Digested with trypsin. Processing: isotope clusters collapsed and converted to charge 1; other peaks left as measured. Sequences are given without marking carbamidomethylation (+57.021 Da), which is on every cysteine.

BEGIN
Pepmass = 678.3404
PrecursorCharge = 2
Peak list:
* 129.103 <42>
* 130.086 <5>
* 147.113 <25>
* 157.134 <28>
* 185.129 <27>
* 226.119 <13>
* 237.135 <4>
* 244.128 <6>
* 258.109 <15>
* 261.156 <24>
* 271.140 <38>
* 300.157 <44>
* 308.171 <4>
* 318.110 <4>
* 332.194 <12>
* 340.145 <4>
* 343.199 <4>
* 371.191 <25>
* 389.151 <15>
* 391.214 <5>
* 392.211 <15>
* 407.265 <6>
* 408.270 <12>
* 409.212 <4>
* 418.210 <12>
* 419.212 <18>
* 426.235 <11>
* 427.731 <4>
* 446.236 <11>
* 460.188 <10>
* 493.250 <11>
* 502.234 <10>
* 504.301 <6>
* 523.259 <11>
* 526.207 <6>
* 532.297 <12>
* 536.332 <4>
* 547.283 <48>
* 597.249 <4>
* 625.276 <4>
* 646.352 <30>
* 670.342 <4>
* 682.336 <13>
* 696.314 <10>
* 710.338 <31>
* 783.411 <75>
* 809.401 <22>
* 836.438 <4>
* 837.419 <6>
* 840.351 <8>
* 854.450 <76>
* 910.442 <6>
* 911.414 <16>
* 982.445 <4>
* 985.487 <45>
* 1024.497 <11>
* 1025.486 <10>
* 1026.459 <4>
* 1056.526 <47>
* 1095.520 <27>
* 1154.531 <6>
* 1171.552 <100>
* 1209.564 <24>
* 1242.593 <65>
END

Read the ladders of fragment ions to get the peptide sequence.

The precursor ion at m/z 678.3404 carries charge 2+, so its neutral mass is 1354.666 Da.

Starting from water plus a proton (19.018), the y series reads from the C-terminus:
y1 147.113: +128.095 = K
y2 261.156: +114.043 = N
y3 332.194: +71.038 = A
y4 446.236: +114.042 = N
y5 547.283: +101.047 = T
y6 646.352: +99.069 = V
y7 783.411: +137.059 = H
y8 854.450: +71.039 = A
y9 985.487: +131.037 = M
y10 1056.526: +71.039 = A
y11 1171.552: +115.026 = D
y12 1242.593: +71.041 = A
Beyond the last y ion, up to the whole peptide (MH+): 113.08 = L/I

The b series goes from the N-terminus, and its starting value is a proton (1.007):
b2 185.129: +184.122 = maybe A + L/I; order not shown
b3 300.157: +115.028 = D
b4 371.191: +71.034 = A
b5 502.234: +131.043 = M
b7 710.338: +208.104 = maybe A + H; order not shown
b8 809.401: +99.063 = V
b9 910.442: +101.041 = T
b10 1024.497: +114.055 = N
b11 1095.520: +71.023 = A
b12 1209.564: +114.044 = N
From the last b ion to the whole peptide (MH+ - H2O): 128.10 = K

The sequence assigned to this spectrum is IADAMAHVTNANK, and its computed mass is 1354.666 Da. The mass differences alone cannot distinguish L from I.

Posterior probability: 99%
Annotated peaks: y1 at 147.113, y2 at 261.156, y3 at 332.194, y4 at 446.236, y5 at 547.283, y6 at 646.352, y7 at 783.411, y7++ at 392.211, y8 at 854.450, y8++ at 427.731, y9 at 985.487, y9++ at 493.250, y10 at 1056.526, y11 at 1171.552, y12 at 1242.593, b2 at 185.129, b3 at 300.157, b4 at 371.191, b5 at 502.234, b7 at 710.338, b8 at 809.401, b9 at 910.442, b10 at 1024.497, b11 at 1095.520, b12 at 1209.564, y1-H2O at 129.103, y1-NH3 at 130.086, y2-NH3 at 244.128, y8-H2O at 836.438, y8-NH3 at 837.419, y8-NH3++ at 419.212, y11-NH3 at 1154.531, a2 at 157.134, a4 at 343.199, a7 at 682.336, int(HV) at 237.135, int(ADA) at 258.109, int(AHV) at 308.171, int(DAM) at 318.110, int(MAH) at 340.145, int(ADAM) at 389.151